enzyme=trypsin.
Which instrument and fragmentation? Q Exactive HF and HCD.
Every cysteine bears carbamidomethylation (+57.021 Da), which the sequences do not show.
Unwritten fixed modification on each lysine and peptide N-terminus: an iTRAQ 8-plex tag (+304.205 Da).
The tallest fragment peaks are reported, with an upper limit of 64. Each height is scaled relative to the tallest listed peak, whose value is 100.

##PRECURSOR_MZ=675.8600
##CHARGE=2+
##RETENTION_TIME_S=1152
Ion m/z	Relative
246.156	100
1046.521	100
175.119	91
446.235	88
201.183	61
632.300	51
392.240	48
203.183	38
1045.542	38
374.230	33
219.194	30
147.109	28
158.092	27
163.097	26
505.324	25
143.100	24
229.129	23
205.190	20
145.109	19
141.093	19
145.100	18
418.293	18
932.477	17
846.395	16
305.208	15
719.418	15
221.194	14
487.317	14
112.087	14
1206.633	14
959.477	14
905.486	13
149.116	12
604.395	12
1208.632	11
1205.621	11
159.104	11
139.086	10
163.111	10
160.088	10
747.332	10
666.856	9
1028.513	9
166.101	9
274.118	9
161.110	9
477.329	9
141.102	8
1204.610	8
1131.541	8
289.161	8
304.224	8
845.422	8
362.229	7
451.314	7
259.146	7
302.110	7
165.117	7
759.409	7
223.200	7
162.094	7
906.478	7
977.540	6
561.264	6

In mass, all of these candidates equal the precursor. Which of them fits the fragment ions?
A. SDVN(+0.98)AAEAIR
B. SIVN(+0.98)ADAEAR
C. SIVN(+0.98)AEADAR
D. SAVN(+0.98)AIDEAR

B

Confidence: 0.99
Fragment ions: 112.087 immonium R-NH3; 158.092 y1-NH3+; 175.119 y1+; 229.129 y2-NH3+; 246.156 y2+; 392.240 b1+; 446.235 y4+; 477.329 a2+; 487.317 b2-H2O+; 505.324 b2+; 561.264 y5+; 604.395 b3+; 632.300 y6+; 666.856 p-H2O++; 719.418 b4+; 747.332 y7+; 846.395 y8+; 905.486 b6+; 959.477 y9+